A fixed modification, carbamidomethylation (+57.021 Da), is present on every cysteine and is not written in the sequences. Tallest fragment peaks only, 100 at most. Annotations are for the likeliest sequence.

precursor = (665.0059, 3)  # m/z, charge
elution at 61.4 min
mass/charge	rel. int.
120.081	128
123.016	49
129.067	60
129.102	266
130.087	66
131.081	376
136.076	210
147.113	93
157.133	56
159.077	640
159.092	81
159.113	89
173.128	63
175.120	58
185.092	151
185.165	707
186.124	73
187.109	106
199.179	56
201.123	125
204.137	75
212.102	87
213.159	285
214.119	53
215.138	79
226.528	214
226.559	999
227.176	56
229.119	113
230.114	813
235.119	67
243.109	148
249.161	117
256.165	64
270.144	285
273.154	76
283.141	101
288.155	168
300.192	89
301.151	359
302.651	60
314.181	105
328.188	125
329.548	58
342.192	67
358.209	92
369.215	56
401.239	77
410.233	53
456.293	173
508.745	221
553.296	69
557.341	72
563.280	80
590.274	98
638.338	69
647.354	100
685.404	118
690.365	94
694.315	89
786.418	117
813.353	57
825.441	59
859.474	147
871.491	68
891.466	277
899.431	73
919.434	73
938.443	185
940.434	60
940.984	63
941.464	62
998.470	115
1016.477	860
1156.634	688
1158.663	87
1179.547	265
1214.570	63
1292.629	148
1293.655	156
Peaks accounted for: y1 147.113 | y2 204.137 | y5 553.296 | y6 690.365 | y8 919.434 | y9 1016.477 | y9^2 508.745 | y10 1179.547 | y10^2 590.274 | y11 1292.629 | b2 159.077 | b3 230.114 | b4 301.151 | y1-H2O 129.102 | y1-NH3 130.087 | y2-H2O 186.124 | y2-NH3 187.109 | y9-H2O 998.470 | b3-H2O 212.102 | b4-H2O 283.141 | a2 131.081 | a4 273.154 | int(AAA) 214.119 | int(AAI) 256.165 | int(TSV-H2O) 270.144 | int(TSV) 288.155 | int(SVL) 300.192 | int(ITSV) 401.239 | imm. F 120.081 | imm. Y 136.076
Interpretation: SAAAITSVLYPNDHTTFGK, probability 99%
Mods: none
Calculated monoisotopic mass: 1991.9953 Da
Share of listed intensity explained: 47%
Bond coverage: 11 of 18
Observed mass: 1991.996 Da
Termini: one end was not made by the enzyme
Order not fixed by the main ion series: S1-A2, I5-V8, N12-D13, T15-F17

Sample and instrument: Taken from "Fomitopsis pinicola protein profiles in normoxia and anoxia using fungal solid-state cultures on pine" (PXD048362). Material from Fomitopsis pinicola was analysed. Digestion protease: trypsin. MS/MS acquired on Orbitrap Exploris 480.